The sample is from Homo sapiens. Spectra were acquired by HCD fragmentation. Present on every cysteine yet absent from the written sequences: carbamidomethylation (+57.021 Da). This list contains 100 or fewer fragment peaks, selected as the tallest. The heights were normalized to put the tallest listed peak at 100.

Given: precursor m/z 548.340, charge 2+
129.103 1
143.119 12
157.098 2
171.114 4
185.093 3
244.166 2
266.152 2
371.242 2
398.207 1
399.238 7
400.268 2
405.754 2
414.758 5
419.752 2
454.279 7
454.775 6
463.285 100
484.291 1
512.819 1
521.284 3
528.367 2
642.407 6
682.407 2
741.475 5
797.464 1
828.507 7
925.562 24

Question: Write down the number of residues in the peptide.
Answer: The peptide is 10 residues long.

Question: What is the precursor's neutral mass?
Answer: The neutral mass is 1094.665 Da, from (m/z − 1.00728) × 2.

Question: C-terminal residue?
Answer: That is lysine (K).

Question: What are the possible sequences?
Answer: AVPSVNKRPK, probability 99%

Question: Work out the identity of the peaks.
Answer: 129.103 [y1-H2O], 143.119 [a2], 157.098 [internal PS-CO], 171.114 [b2], 185.093 [internal PS], 244.166 [y2], 371.242 [y6^2], 398.207 [internal PSVN], 400.268 [y3], 405.754 [y7-H2O^2], 414.758 [y7^2], 454.279 [y8-H2O^2], 454.775 [y8-NH3^2], 463.285 [y8^2], 512.819 [y9^2], 528.367 [y4], 642.407 [y5], 682.407 [internal PSVNKR], 741.475 [y6], 828.507 [y7], 925.562 [y8]

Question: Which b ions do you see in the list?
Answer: b2.

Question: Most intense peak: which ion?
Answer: What appears at m/z 463.285 is y8^2, namely the last 8 residues (PSVNKRPK), charge 2+.

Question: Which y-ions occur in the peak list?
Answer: y2, y3, y4, y5, y6, y7, y8 and y9.